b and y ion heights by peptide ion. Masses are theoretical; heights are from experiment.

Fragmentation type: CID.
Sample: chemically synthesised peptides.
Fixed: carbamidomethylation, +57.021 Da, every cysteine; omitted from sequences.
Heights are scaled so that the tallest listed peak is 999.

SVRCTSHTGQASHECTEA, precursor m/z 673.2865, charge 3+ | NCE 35
219.098  37 "y2"
320.145  82 "y3"
373.642  4 "y6^2"
414.693  201 "b7^2"
465.217  416 "b8^2"
480.176  141 "y4"
493.727  122 "b9^2"
503.239  47 "b4"
557.757  487 "b10^2"
593.275  317 "b11^2"
595.741  262 "y11^2"
604.287  42 "b5"
609.218  70 "y5"
664.270  999 "y12^2"
691.319  269 "b6"
705.321  254 "b13^2"
707.786  18 "y13^2"
746.277  31 "y6"
769.842  686 "b14^2"
828.378  115 "b7"
833.309  176 "y7"
838.325  48 "y15^2"
849.857  617 "b15^2"
900.381  303 "b16^2"
904.346  157 "y8"
916.376  63 "y16^2"
929.426  30 "b8"
964.902  175 "b17^2"
965.910  154 "y17^2"
986.447  17 "b9"
1032.405  30 "y9"
1089.427  104 "y10"
1114.506  21 "b10"
1185.543  10 "b11"
1190.474  75 "y11"
1272.575  22 "b12"

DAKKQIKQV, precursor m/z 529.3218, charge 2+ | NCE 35
187.071  7 "b2"
222.134  16 "b4^2"
246.145  193 "y2"
315.166  55 "b3"
372.242  6 "y6^2"
374.240  119 "y3"
406.753  232 "b7^2"
436.290  80 "y7^2"
443.261  70 "b4"
470.782  999 "b8^2"
471.808  597 "y8^2"
487.324  78 "y4"
571.320  106 "b5"
615.382  65 "y5"
684.404  214 "b6"
743.477  124 "y6"
812.499  316 "b7"
871.572  15 "y7"
940.557  9 "b8"

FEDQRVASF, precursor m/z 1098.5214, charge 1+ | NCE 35
324.155  2 "y3"
392.145  8 "b3"
423.224  1 "y4"
520.204  7 "b4"
579.325  16 "y5"
676.305  74 "b5"
707.383  999 "y6"
775.373  19 "b6"
822.410  144 "y7"
846.410  25 "b7"
933.442  42 "b8"
951.453  127 "y8"

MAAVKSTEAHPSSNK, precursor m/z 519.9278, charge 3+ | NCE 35
147.113  3 "y1"
203.085  111 "b2"
218.114  1 "y4^2"
251.146  1 "b5^2"
261.156  11 "y2"
266.640  61 "y5^2"
274.122  242 "b3"
335.169  51 "y6^2"
345.186  119 "b7^2"
348.188  31 "y3"
370.688  417 "y7^2"
373.190  103 "b4"
409.707  3 "b8^2"
435.209  65 "y8^2"
435.220  65 "y4"
445.226  21 "b9^2"
485.733  22 "y9^2"
501.285  51 "b5"
513.755  40 "b10^2"
529.249  155 "y10^2"
532.273  999 "y5"
562.282  12 "b11^2"
588.317  18 "b6"
593.297  356 "y11^2"
605.798  32 "b12^2"
642.831  287 "y12^2"
649.314  29 "b13^2"
669.331  128 "y6"
678.349  398 "y13^2"
689.365  15 "b7"
713.868  489 "y14^2"
740.369  43 "y7"
818.408  223 "b8"
869.411  18 "y8"
889.445  212 "b9"
970.459  15 "y9"
1026.504  51 "b10"
1057.491  51 "y10"
1185.586  4 "y11"
1210.589  1 "b12"

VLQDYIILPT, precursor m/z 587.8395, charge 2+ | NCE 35
213.160  22 "b2"
217.118  879 "y2"
330.202  545 "y3"
341.218  40 "b3"
443.286  469 "y4"
456.245  69 "b4"
556.370  668 "y5"
619.309  245 "b5"
719.434  20 "y6"
732.393  928 "b6"
834.461  25 "y7"
845.477  778 "b7"
958.561  999 "b8"
962.519  17 "y8"
1055.614  13 "b9"

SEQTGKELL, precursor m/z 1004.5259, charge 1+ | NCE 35
345.140  28 "b3"
374.229  5 "y3"
446.188  84 "b4"
502.324  70 "y4"
503.210  102 "b5"
559.345  99 "y5"
631.305  126 "b6"
660.393  132 "y6"
760.347  739 "b7"
788.451  62 "y7"
873.431  999 "b8"
917.494  6 "y8"